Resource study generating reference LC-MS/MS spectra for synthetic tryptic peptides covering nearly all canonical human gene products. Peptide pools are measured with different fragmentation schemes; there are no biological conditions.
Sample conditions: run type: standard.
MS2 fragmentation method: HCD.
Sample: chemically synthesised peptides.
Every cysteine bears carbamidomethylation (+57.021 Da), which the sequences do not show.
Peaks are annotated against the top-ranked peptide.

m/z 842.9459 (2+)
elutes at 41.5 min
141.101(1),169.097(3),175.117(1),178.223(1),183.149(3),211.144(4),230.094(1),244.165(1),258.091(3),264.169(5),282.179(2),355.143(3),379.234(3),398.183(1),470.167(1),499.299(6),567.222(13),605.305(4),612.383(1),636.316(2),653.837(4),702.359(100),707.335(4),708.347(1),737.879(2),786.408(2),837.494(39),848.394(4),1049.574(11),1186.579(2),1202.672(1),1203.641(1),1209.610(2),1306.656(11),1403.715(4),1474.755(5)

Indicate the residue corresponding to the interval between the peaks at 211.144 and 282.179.
The step is 71.035; alanine (A) has residue mass 71.037 and matches it.

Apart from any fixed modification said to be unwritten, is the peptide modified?
None to report.

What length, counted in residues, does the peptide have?
Residues: 17.

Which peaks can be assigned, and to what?
175.117 y1 +R, 499.299 y5, 612.383 y6 +L, 837.494 y9 +PGA, 1049.574 y11 +PD, 1209.610 y12 +C, 605.305 y12²⁺, 1306.656 y13 +P, 653.837 y13²⁺, 1403.715 y14 +P, 702.359 y14²⁺, 1474.755 y15 +A, 737.879 y15²⁺, 786.408 y16²⁺ +P, 211.144 b2 +LP, 282.179 b3 +A, 379.234 b4 +P, 636.316 b6 +PC, 848.394 b8 +PD, 1186.579 b12, 264.169 b3-H2O, 183.149 a2, 141.101 PA-CO internal, 169.097 PA internal, 230.094 PC-CO internal, 258.091 PC internal, 355.143 PPC internal, 470.167 PCPD internal, 567.222 PPCPD internal

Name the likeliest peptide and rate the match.
LPAPPCPDPGALPGLGR
Assignment confidence: 99%
Not ruled out: none found